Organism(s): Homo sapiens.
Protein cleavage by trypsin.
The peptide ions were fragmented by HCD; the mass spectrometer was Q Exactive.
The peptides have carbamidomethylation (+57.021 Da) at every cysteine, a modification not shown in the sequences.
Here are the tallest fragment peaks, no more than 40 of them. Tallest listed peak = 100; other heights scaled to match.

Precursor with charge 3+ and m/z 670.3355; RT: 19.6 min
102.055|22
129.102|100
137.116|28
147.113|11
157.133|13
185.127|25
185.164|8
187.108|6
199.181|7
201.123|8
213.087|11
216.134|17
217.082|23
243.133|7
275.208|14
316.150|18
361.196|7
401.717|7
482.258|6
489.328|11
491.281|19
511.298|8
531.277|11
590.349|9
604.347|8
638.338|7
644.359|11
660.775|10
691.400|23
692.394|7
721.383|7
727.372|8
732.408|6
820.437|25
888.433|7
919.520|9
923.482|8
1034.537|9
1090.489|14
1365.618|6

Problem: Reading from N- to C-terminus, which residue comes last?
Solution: Residue: lysine (K).

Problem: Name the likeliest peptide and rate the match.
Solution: SKSEVIEDSDVETVSEKK (confidence 0.99)

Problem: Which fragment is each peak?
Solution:
102.055 → Imm-E
129.102 → y1-18
147.113 → y1
216.134 → b2
275.208 → y2
316.150 → int(SEV)
401.717 → y7-18(2+)
491.281 → y4
531.277 → b5
590.349 → y5
644.359 → b6
691.400 → y6
820.437 → y7
888.433 → b8
919.520 → y8
1034.537 → y9
1090.489 → b10
1365.618 → y12

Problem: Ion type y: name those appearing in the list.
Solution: y1, y2, y4, y5, y6, y7, y8, y9 and y12.

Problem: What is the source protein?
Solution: N-acetyltransferase ESCO2 (ESCO2, Q56NI9), residues 236 to 253.

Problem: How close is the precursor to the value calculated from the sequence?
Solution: The theoretical value, m/z 670.3355, yields a relative error of -0.1 ppm.